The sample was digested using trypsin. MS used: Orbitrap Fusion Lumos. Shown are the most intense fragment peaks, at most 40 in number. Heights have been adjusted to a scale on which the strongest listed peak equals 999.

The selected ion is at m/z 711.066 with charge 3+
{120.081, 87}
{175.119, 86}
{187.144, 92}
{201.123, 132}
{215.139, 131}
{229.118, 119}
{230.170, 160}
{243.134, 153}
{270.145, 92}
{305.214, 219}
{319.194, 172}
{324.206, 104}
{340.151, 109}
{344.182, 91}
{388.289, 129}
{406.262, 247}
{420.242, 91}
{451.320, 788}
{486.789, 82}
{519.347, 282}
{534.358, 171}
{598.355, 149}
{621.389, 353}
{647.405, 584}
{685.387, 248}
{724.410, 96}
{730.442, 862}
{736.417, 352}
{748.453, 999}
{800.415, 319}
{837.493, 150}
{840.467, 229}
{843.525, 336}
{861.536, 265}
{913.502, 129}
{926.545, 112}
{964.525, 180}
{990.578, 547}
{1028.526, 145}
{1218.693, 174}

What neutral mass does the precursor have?
Evaluating 3 × (m/z − 1.00728) gives 2130.176 Da.

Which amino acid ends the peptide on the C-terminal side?
That is lysine (K).

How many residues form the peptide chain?
13 residues.

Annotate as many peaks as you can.
- b4, 748.45
- b4-H2O, 730.44
- y1, 451.32
- b3, 647.41
- b6, 990.58
- y3-CH4SO, 621.39
- y4-CH4SO, 736.42
- b5-H2O, 843.53
- y4, 800.42
- b2, 519.35
- b5, 861.54
- y3, 685.39
- b1, 406.26
- tag ion, 305.21
- y6-CH4SO, 964.53
- b8, 1218.69
- y2-CH4SO, 534.36
- LE internal, 243.13
- y2, 598.36
- y6, 1028.53
- ID-CO internal, 201.12
- TL internal, 215.14
- y5, 913.50
- ID internal, 229.12
- TL-CO internal, 187.14
- TLE internal, 344.18

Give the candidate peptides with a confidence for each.
1. [TMTpro]-TLQTLEIDLDSM[Oxidation]K[TMTpro]: near certain, 99%